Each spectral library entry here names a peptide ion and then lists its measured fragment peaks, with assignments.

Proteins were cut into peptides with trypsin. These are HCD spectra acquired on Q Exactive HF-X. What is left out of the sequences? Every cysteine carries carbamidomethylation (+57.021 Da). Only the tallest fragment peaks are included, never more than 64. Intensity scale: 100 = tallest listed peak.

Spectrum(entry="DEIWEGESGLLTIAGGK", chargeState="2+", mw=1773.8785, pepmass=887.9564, MZ=np.array([1461.767,1417.748,1362.694,1249.610,1247.632,1231.670,1213.660,1164.642,1102.627,1087.612,1086.611,1062.550,1045.605,930.539,916.561,906.477,829.522,778.468,772.505,709.378,701.372,673.292,659.422,658.329,645.292,546.333,544.246,516.253,510.246,487.211,445.283,429.212,413.282,387.212,358.166,332.198,330.171,316.134,314.213,300.927,300.176,299.107,288.140,277.158,272.178,261.159,249.164,245.080,227.180,217.085,215.142,204.138,187.147,185.167,181.100,175.122,159.094,147.115,141.104,136.078,130.088,130.067,129.104,120.083]), h=np.array([5,20,7,9,12,43,8,7,71,11,5,6,11,5,32,5,22,8,5,7,5,11,18,5,4,27,23,6,13,5,18,9,5,7,59,40,10,25,14,7,13,8,7,5,14,26,10,100,5,17,20,7,7,5,5,6,43,8,6,15,5,6,9,9]), label=["","y14","","","","y13","y13-18","","y12","","","","y11","","y10","","y9","","y8","y14^2","","b5","y7","","","y6","b4","a4","","","y5","","","","b3","y4","a3","int. WE","","","int. IW","","int. WE-28","","int. IW-28","y3","","b2","int. LL","a2","int. LT","y2","int. LT-28","","","","immonium W","y1","","","y1-17","","y1-18",""])
Confidence: 0.99

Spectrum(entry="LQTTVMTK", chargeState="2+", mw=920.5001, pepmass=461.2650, MZ=np.array([821.422,808.436,807.395,804.391,791.410,790.421,773.398,721.376,706.372,680.375,662.365,660.284,657.379,621.313,608.291,591.261,579.326,544.294,536.312,516.252,480.231,478.279,452.258,443.746,435.234,433.218,416.228,413.211,395.716,395.199,387.204,386.711,385.216,379.207,361.196,343.206,302.176,284.165,248.164,242.154,233.168,233.098,230.153,225.127,215.142,214.158,208.100,204.137,203.105,201.126,197.131,185.095,175.122,173.131,147.115,141.105,136.078,131.120,130.089,129.104,120.083,110.073,102.057,101.073]), h=np.array([8,18,10,4,30,7,8,18,7,100,8,6,14,4,23,4,15,15,4,4,18,13,5,6,6,5,6,7,19,4,5,8,4,33,7,4,11,14,29,44,4,3,4,28,4,5,12,3,5,28,5,6,8,46,18,4,13,62,9,23,15,4,4,5]), label=["","y7","","","y7-17","y7-18","","","","y6","y6-18","","","","","","y5","","","","","y4","parent-18^2","","","int. TTVM","","","y7-18^2","","","","","y3","y3-18","b3","int. TTV","int. TTV-18","y2","b2","","int. MT","y2-18","b2-17","","a2","","","int. TT","int. TV","","int. TT-18","","int. TV-28","y1","","","","y1-17","y1-18","","","","immonium Q"])
Confidence: 0.99

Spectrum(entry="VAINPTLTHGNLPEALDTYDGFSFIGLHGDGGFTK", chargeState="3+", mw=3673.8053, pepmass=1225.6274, MZ=np.array([1655.805,1654.811,1639.801,1639.302,1541.751,1540.779,1539.788,1484.212,1483.730,1457.811,1434.142,1433.688,1433.187,1371.235,1365.662,1365.178,1335.686,1319.797,1287.189,1249.647,1248.652,1231.695,1223.090,1222.599,1219.949,1214.619,1169.252,1131.561,1118.610,1101.581,1093.542,988.498,960.465,959.972,948.516,947.547,931.476,929.516,834.457,828.415,818.391,770.395,764.923,681.329,668.349,624.306,551.297,526.258,509.279,494.752,398.246,395.236,300.934,299.177,298.144,284.201,248.164,239.178,228.138,177.115,171.115,147.115,143.120,133.088]), h=np.array([15,13,27,9,9,23,21,18,10,8,13,17,8,11,9,12,31,100,10,20,17,42,27,13,17,12,10,20,10,26,26,70,15,10,12,9,13,9,10,9,46,31,9,48,14,10,11,16,44,9,27,8,10,11,17,23,16,10,21,11,33,12,14,33]), label=["y16 13C","y16","y31^2 13C","y31^2","","y15 13C","y15","","y28^2","b14","","y27^2 13C","y27^2","","","","y13","","","y12 13C","y12","b12","y23^2 13C","y23^2","parent-17^3","","","","b11","y11","","y10","y18^2 13C","y18^2","","b9","y9","","","","y8","y15^2","b15^2","y7","y13^2","y6","y11^2","int. PEALD","y5","y10^2","b4","y3","","int. AIN","int. PEA","b3","y2","","int. IN","","b2","y1","a2",""])
Confidence: 0.99

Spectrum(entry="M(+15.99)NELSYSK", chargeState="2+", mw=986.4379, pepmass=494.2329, MZ=np.array([874.377,851.399,850.406,840.444,819.379,812.457,810.394,731.392,730.387,726.379,711.324,708.367,650.326,647.327,632.309,597.334,580.342,579.334,577.792,552.345,551.338,535.255,485.720,484.247,462.234,453.721,453.231,407.236,397.215,391.135,374.108,367.165,339.202,327.135,319.178,316.659,310.180,310.108,300.935,282.076,281.092,262.090,256.181,249.163,245.063,242.189,239.154,234.149,233.131,219.153,217.067,216.138,210.028,198.090,181.064,178.055,171.116,147.115,143.120,136.078,130.088,129.104,120.083,101.073]), h=np.array([13,12,16,42,9,21,9,22,9,31,20,8,9,13,60,49,56,43,9,9,7,11,23,71,31,37,8,22,24,24,8,10,10,8,10,12,9,11,9,8,9,31,21,32,13,7,33,49,10,7,24,11,7,10,11,14,10,68,26,45,40,100,8,14]), label=["","","","","","","","","","y6","","y6-18","","","","y5","","","","","","","parent-17^2","y4","parent-64^2","","","","y3","b3","b3-17","","","b3-64","","","","","","","","b2","","","b2-17","","","y2","","","","y2-18","","b2-64","","","","y1","","immonium Y","y1-17","y1-18","",""])
Confidence: 0.99